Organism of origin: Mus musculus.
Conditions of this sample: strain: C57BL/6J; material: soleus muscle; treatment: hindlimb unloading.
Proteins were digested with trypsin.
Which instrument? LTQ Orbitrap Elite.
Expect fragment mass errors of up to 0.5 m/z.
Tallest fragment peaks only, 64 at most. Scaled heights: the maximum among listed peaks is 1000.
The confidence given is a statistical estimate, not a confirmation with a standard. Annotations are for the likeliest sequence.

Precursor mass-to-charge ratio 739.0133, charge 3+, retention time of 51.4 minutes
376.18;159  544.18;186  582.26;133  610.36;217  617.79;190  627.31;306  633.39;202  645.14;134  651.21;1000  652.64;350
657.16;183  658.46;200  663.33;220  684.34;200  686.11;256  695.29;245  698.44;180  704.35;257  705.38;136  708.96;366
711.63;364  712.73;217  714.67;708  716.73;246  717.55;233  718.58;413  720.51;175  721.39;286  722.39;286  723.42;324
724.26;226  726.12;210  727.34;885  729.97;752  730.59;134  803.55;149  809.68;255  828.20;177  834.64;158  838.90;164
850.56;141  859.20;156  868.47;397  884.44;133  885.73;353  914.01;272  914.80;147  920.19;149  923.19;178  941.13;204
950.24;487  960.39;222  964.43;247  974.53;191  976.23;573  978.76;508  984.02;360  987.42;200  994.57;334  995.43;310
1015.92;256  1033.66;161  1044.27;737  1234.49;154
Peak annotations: 376.18 y3+ +SNR, 627.31 y5+ +NH, 868.47 y7+ +QL, 714.67 y11++, 828.20 y13++ +LN, 885.73 y14++ +D, 914.01 y15++ +G, 978.76 y16++ +E, 652.64 y16+++, 1044.27 y17++ +M, 974.53 b8+, 1234.49 b10+ +ME, 617.79 b10++, 722.39 y6-H2O+, 544.18 b5-NH3+ or b9-H2O++, 964.43 b16++ or y8-NH3+
Candidate: KMEGDLNE(cam)MEIQLNHSNR
Reliability: outside chance
Competing matches: KMEGDLNEM(cam)EIQLNHSNR - outside chance; KMEGDLNEME(cam)IQLNHSNR - outside chance
These differ only in where the modification sits.
Precursor neutral mass: 2214.018 Da